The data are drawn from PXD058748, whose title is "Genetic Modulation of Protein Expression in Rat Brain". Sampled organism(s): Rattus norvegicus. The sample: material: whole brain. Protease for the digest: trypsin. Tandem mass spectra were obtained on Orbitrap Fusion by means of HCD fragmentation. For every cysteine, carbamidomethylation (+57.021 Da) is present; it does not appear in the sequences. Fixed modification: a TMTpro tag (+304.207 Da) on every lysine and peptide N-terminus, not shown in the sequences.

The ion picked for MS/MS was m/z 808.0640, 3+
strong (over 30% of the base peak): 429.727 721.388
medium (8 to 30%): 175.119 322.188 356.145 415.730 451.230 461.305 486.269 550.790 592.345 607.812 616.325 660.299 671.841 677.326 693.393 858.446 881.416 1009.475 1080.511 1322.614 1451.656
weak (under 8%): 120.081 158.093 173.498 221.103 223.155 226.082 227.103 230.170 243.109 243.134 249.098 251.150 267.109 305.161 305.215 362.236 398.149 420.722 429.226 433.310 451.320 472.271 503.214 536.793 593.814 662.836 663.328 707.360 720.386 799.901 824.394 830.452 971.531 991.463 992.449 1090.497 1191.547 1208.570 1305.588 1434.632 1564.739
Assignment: GVMEHLENQAQGFPEEFR
Estimated confidence: 99%
Competing matches: nothing close
Mods: only the fixed ones
Elemental formula: C100[13C]7H161N27[15N]2O33S
Calculated mass: 2421.1708 Da
Mass error: -0.3 ppm
Observed mass: 2421.170 Da
Residues the ladder does not order: P14-E15
Assignments:
  175.119 y1+
  322.188 y2+
  451.230 y3+
  677.326 y5+
  824.394 y6+
  881.416 y7+
  1009.475 y8+
  1080.511 y9+
  1208.570 y10+
  1322.614 y11+
  1451.656 y12+
  1564.739 y13+
  362.236 b1+
  461.305 b2+
  592.345 b3+
  721.388 b4+
  858.446 b5+
  429.727 b5++
  971.531 b6+
  486.269 b6++
  550.790 b7++
  607.812 b8++
  671.841 b9++
  707.360 b10++
  799.901 b12++
  158.093 y1-NH3+
  305.161 y2-NH3+
  660.299 y5-NH3+
  991.463 y8-H2O+
  992.449 y8-NH3+
  1191.547 y10-NH3+
  1305.588 y11-NH3+
  1434.632 y12-NH3+
  420.722 b5-H2O++
  662.836 b9-H2O++
  663.328 b9-NH3++
  433.310 a2+
  693.393 a4+
  830.452 a5+
  223.155 HL-CO internal
  227.103 PE internal
  243.109 NQ internal
  243.134 LE internal
  249.098 EH-H2O internal
  251.150 HL internal
  267.109 EH internal
  356.145 PEE internal
  398.149 MEH internal
  503.214 FPEE internal
  120.081 immonium F
  305.215 tag ion